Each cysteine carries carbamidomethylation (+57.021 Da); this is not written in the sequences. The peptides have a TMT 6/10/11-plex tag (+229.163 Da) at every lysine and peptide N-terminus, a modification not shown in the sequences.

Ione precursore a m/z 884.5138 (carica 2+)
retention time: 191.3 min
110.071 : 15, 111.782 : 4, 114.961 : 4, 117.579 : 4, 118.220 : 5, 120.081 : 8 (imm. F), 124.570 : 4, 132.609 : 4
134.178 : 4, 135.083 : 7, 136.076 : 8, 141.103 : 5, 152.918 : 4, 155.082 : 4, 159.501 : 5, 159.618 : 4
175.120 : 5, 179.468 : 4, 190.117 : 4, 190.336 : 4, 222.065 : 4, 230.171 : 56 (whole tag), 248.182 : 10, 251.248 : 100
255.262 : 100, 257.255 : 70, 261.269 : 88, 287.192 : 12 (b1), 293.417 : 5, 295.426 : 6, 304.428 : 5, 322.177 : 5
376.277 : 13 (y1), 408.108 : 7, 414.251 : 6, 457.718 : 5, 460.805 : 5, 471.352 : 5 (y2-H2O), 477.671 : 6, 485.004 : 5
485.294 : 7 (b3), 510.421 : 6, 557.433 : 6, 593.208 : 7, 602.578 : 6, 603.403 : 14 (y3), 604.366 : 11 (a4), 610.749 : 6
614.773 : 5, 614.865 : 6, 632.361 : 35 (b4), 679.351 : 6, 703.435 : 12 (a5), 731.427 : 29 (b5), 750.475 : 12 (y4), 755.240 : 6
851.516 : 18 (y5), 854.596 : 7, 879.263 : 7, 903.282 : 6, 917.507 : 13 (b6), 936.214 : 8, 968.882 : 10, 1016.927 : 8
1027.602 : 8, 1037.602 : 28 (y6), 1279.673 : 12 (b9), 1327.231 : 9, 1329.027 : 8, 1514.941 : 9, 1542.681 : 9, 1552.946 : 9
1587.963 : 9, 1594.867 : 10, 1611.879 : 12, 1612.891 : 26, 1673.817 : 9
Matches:
- GPTFVWTFNLK (confidence 99%)
Bond coverage: 9 of 10; Precursor neutral mass: 1767.013 Da

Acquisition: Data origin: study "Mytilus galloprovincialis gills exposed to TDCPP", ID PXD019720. The origin of the sample is Mytilus galloprovincialis. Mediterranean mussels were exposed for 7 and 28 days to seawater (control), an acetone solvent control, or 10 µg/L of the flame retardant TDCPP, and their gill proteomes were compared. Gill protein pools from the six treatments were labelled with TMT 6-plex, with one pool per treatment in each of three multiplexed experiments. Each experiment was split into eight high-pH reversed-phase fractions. Sample conditions: run type: fraction series; material: gills; mixed conditions: control, solvent control (acetone) and TDCPP 10 µg/L at 7 and 28 days; extract: high pH reversed-phase peptide fraction; fraction: fraction 8. Proteins were digested with trypsin. MS instrument: LTQ Orbitrap Elite.